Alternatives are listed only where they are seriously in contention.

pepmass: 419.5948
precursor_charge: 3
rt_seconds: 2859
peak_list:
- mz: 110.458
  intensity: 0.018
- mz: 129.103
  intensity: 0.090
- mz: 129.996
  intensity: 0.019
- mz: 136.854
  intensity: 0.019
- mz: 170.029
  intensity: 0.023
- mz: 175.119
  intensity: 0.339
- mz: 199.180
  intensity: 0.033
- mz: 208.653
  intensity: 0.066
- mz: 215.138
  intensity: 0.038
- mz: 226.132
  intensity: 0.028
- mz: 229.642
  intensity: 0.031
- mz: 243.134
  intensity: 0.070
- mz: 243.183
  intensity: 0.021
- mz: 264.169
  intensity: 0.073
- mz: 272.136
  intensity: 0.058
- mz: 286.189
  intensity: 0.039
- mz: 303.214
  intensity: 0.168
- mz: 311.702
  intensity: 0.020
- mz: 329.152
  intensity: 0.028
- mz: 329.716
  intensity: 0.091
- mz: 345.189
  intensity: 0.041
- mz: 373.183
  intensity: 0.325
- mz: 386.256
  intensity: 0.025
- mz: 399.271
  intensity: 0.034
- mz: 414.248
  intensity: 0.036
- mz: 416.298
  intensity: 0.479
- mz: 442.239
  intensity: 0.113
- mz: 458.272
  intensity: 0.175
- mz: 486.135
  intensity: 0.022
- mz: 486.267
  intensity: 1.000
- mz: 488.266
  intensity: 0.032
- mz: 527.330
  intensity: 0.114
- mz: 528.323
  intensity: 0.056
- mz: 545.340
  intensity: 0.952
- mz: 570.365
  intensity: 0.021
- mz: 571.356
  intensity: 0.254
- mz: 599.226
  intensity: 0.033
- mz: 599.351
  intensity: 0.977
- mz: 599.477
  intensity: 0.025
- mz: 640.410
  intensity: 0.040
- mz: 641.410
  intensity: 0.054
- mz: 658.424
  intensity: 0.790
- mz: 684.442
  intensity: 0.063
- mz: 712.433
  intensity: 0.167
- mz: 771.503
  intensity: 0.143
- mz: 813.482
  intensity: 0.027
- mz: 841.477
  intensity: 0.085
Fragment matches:
175.119 y(1) +R
303.214 y(2) +K
416.298 y(3) +I
208.653 y(3)^2
545.340 y(4) +E
658.424 y(5) +L
329.716 y(5)^2
771.503 y(6) +L
386.256 y(6)^2
286.189 y(2)-NH3
399.271 y(3)-NH3
527.330 y(4)-H2O
264.169 y(4)-H2O^2
640.410 y(5)-H2O
215.138 internal-EL-CO
243.134 internal-EL
Peptide matches:
1) LKN(+0.98)ELLEIKR	55%
2) LKNELLEIKR at M+1	30%
3) none of these	15%
Species: Homo sapiens
Measured neutral mass: 1255.763 Da

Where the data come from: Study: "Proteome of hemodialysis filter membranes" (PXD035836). Taxon: Homo sapiens. Sample details: material: hemodialysis membrane eluate; clinical group: end stage renal disease; treatment: hemodialysis; extract: chaotropic buffer elution; time: day 9; method: Orbitrap Exploris 480 with FAIMS. The digesting enzyme was trypsin. Dissociation method: HCD.